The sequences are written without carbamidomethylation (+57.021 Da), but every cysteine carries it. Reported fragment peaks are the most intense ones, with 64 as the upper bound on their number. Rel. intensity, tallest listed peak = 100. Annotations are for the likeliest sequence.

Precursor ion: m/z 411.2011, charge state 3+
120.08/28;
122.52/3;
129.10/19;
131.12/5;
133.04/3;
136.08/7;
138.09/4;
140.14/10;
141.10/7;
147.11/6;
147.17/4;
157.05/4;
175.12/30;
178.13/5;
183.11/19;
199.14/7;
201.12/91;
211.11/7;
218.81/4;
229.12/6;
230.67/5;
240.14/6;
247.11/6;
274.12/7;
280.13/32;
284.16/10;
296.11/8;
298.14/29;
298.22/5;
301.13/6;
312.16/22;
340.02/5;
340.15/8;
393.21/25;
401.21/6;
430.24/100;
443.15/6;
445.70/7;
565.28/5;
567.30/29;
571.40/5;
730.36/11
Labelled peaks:
ion	m/z
y1 +R	175.12
y4 +PAS	430.24
y5 +H	567.30
y5++	284.16
y6 +Y	730.36
y7++ +C	445.70
b2 +DL	229.12
b2-H2O	211.11
a2	201.12
internal IC	274.12
internal YH	301.13
imm. Y	136.08
Leading candidate: DLICYHPASR
Confidence: 0.65
Alternative assignments: DLLCYHPASR (prob. 0.35)
Mass alone cannot separate the I and L versions.

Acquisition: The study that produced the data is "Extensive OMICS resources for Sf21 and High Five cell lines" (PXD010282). Organisms in this study: Spodoptera frugiperda and Trichoplusia ni. Experimental condition: strain: High Five; material: cells; extract: tryptic peptides, high pH reversed-phase prefractionated; method: MaxQuant Andromeda peak list, HCD FTMS. The digestion used trypsin. Fragment m/z values are singly charged equivalents where a charge could be assigned, and as recorded otherwise.